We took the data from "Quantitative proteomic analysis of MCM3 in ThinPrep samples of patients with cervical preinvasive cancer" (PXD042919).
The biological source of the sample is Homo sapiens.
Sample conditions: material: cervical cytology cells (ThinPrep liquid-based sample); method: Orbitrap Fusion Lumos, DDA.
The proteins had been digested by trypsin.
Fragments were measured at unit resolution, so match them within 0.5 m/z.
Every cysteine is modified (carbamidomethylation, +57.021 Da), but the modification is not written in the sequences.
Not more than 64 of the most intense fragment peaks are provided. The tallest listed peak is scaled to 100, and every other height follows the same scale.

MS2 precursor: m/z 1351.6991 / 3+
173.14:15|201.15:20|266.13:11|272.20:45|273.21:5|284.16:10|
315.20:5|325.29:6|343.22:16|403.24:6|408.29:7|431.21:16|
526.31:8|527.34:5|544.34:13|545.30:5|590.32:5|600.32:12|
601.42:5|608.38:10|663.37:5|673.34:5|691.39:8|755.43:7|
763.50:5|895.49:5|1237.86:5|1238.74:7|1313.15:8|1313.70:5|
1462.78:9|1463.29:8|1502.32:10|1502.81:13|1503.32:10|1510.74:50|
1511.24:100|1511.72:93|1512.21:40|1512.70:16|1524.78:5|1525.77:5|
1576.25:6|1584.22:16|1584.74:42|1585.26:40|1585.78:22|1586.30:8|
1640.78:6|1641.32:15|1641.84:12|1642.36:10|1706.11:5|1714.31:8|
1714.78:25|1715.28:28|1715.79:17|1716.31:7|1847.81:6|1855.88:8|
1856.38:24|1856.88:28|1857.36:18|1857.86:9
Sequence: TVAAPSVFIFPPSDEQLKSGTASVVCLLNNFYPREAK (strong, 90%)
Elemental formula: C184H286N46O55S; Calculated monoisotopic mass: 4052.0717 Da; Mass error: +0.9 ppm; Explained intensity: 37%; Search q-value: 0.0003; Order not fixed by the main ion series: T1-V2, P5-V7, P11-D14, E15-V25, C26-F31, P33-K37
Fragment assignments:
| m/z | ion |
|---|---|
| 173.14 | a2 |
| 201.15 | b2 |
| 272.20 | b3 |
| 315.20 | a4 |
| 325.29 | b4-H2O |
| 343.22 | b4 |
| 600.32 | y5 |
| 601.42 | y5 13C |
| 608.38 | b7-H2O |
| 755.43 | b8-H2O |
| 763.50 | y6 |
| 1237.86 | y33+++ |
| 1313.15 | y23++ |
| 1511.24 | y27++ |
| 1524.78 | y12 |
| 1525.77 | y12 13C |
| 1584.74 | y28++ |
| 1641.32 | y29++ |
| 1714.78 | y30++ |
| 1856.38 | y33++ |